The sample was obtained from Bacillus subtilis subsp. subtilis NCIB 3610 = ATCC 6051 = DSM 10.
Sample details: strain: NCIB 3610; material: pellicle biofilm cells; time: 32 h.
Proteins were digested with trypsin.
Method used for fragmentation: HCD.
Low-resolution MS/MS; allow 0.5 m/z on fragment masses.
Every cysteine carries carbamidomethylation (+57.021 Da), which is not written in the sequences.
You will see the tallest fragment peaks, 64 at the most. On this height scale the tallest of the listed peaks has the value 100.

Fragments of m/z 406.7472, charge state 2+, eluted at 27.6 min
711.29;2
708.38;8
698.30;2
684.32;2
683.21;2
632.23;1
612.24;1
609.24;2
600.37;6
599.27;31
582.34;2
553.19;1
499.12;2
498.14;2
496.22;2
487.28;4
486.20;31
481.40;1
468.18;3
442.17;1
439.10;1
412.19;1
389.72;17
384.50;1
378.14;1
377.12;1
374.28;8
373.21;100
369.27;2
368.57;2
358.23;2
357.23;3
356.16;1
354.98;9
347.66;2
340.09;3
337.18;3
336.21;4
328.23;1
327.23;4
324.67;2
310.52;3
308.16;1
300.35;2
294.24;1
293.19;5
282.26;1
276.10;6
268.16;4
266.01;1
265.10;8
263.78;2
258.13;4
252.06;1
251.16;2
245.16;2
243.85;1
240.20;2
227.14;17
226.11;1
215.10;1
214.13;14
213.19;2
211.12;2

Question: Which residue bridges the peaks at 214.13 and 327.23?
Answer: With a residue mass of 113.08, leucine or isoleucine (L/I) matches the gap of 113.10.

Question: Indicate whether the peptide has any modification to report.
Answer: No modification to report.

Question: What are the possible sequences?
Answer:
- NVILPEK (0.99)

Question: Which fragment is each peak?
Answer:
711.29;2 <unassigned>
708.38;8 <unassigned>
698.30;2 <unassigned>
684.32;2 <unassigned>
683.21;2 <unassigned>
632.23;1 <unassigned>
612.24;1 <unassigned>
609.24;2 <unassigned>
600.37;6 <y5 iso1>
599.27;31 <y5>
582.34;2 <unassigned>
553.19;1 <unassigned>
499.12;2 <unassigned>
498.14;2 <unassigned>
496.22;2 <unassigned>
487.28;4 <y4 iso1>
486.20;31 <y4>
481.40;1 <unassigned>
468.18;3 <y4-18>
442.17;1 <unassigned>
439.10;1 <unassigned>
412.19;1 <unassigned>
389.72;17 <unassigned>
384.50;1 <unassigned>
378.14;1 <unassigned>
377.12;1 <unassigned>
374.28;8 <y3 iso1>
373.21;100 <y3>
369.27;2 <unassigned>
368.57;2 <unassigned>
358.23;2 <unassigned>
357.23;3 <unassigned>
356.16;1 <unassigned>
354.98;9 <unassigned>
347.66;2 <unassigned>
340.09;3 <unassigned>
337.18;3 <unassigned>
336.21;4 <unassigned>
328.23;1 <unassigned>
327.23;4 <b3>
324.67;2 <unassigned>
310.52;3 <unassigned>
308.16;1 <unassigned>
300.35;2 <unassigned>
294.24;1 <unassigned>
293.19;5 <unassigned>
282.26;1 <unassigned>
276.10;6 <y2>
268.16;4 <unassigned>
266.01;1 <unassigned>
265.10;8 <unassigned>
263.78;2 <unassigned>
258.13;4 <y2-18>
252.06;1 <unassigned>
251.16;2 <unassigned>
245.16;2 <unassigned>
243.85;1 <unassigned>
240.20;2 <unassigned>
227.14;17 <unassigned>
226.11;1 <unassigned>
215.10;1 <unassigned>
214.13;14 <b2>
213.19;2 <unassigned>
211.12;2 <unassigned>

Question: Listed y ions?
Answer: y2, y3, y4 and y5.